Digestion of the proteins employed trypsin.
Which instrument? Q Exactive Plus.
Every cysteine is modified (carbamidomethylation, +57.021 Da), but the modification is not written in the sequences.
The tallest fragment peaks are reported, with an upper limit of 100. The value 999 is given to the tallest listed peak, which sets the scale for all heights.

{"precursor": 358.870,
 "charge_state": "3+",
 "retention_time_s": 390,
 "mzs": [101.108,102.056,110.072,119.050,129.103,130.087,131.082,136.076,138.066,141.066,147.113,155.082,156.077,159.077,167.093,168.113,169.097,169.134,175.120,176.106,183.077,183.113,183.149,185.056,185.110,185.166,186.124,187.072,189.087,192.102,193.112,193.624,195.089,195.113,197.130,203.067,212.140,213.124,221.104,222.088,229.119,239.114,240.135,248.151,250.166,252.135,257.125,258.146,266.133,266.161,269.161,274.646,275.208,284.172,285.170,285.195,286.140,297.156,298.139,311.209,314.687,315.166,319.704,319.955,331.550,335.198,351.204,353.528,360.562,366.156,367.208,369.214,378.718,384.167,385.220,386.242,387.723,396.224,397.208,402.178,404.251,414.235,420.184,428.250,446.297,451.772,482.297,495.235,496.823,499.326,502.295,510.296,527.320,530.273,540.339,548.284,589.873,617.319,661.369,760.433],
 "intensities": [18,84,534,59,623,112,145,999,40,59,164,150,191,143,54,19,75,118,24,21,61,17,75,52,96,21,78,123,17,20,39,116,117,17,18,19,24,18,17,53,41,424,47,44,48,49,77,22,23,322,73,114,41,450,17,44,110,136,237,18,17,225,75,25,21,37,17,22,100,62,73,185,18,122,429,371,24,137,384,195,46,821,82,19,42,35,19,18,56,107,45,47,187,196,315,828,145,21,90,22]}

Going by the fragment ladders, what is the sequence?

The uncharged mass of the precursor at m/z 358.870 (3+) is 1073.588 Da.

y ladder, read from the C-terminal end, beginning with water plus a proton (19.018):
y1 147.113: +128.095 = K
y2 284.172: +137.059 = H
y3 385.220: +101.048 = T
y4 548.284: +163.064 = Y
y5 661.369: +113.085 = L/I
y6 760.433: +99.064 = V
Step from the last y ion to MH+: 314.16 = a gap consistent with K + W

The b series goes from the N-terminus, and its starting value is a proton (1.007):
b2 186.124: +185.117 = a gap consistent with G + K
b3 315.166: +129.042 = E
b4 414.235: +99.069 = V
b5 527.320: +113.085 = L/I

From these steps alone: [185.117 Da]EVLYTHK. Any L could be I.

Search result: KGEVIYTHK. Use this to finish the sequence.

185.117 = KG (calculated 185.116)
Calculated mass 1073.587 Da; observed 1073.588 Da.

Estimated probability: 0.99
What each peak is:
| m/z | ion |
|---|---|
| 101.11 | a1 |
| 102.06 | E immonium |
| 110.07 | H immonium |
| 129.10 | y1-H2O |
| 130.09 | y1-NH3 |
| 136.08 | Y immonium |
| 147.11 | y1 |
| 159.08 | int. GE-CO |
| 168.11 | b2-H2O |
| 169.10 | b2-NH3 |
| 186.12 | b2 |
| 187.07 | int. GE |
| 193.11 | y3++ |
| 221.10 | int. TH-H2O |
| 229.12 | int. EV |
| 239.11 | int. TH |
| 266.13 | y4-NH3++ |
| 266.16 | y2-H2O |
| 274.65 | y4++ |
| 284.17 | y2 |
| 286.14 | int. GEV |
| 297.16 | b3-H2O |
| 298.14 | b3-NH3 |
| 315.17 | b3 |
| 367.21 | y3-H2O |
| 384.17 | int. YTH-H2O |
| 385.22 | y3 |
| 386.24 | a4 |
| 396.22 | b7++ |
| 397.21 | b4-NH3 |
| 402.18 | int. YTH |
| 414.24 | b4 |
| 499.33 | a5 |
| 510.30 | b5-NH3 |
| 527.32 | b5 |
| 530.27 | y4-H2O |
| 548.28 | y4 |
| 661.37 | y5 |
| 760.43 | y6 |